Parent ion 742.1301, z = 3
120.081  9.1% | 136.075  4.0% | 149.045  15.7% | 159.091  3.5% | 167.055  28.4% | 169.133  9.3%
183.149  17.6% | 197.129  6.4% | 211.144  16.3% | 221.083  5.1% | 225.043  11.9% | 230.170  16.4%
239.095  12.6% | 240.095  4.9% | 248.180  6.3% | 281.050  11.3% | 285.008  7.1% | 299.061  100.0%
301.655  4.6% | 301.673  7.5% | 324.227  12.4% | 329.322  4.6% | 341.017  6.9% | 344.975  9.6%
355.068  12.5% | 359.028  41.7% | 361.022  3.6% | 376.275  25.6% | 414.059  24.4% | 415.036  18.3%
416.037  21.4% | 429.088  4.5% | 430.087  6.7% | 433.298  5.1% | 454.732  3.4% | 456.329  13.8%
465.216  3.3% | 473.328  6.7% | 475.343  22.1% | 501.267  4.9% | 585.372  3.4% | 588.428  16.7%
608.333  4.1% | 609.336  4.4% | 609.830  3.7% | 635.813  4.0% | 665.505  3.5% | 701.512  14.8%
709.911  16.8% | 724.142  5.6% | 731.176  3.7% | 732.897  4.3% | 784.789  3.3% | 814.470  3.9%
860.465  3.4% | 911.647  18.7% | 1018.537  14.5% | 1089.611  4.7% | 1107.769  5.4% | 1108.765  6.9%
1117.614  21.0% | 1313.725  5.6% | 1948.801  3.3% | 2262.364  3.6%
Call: (+229.16)-LIEGW(+31.99)TGVPVPILLVK(+229.16) (prob. 85%); alternatively something else (prob. 15%)
Mods: a TMT 6/10/11-plex tag on the N-terminus, dioxidation on W5 and a TMT 6/10/11-plex tag on K16; Chemical formula: C101[13C]8H180N20[15N]2O26; Calculated monoisotopic mass: 2223.3648 Da; Precursor mass error: +1.6 ppm; Bond coverage: 9 of 15; Order not shown by the fragments: L1-E3, G4-W5, T6-G7, P9-V10, P11-I12
Assignments: y1 +K(+229.16) 376.275, y2 +V 475.343, y3 +L 588.428, y4 +L 701.512, y6 +PI 911.647, y6²⁺ 456.329, y8 +PV 1107.769, b3 +(+229.16)-LIE 585.372, b5 +GW(+31.99) 860.465, b7 +TG 1018.537, b8 +V 1117.614, b10 +PV 1313.725, a8 1089.611, int PIL 324.227, W immonium 159.091, intact tag 230.170, y8 isotope 1108.765

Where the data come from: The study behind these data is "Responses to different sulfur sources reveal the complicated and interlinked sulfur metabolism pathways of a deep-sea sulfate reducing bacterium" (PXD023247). The sample is from Oceanidesulfovibrio marinus. Sample conditions: run type: fraction series; strain: CS1; material: cells. Enzymatic digestion was performed using trypsin. Mass spectrometer: Q Exactive Plus. Fragmentation method: HCD.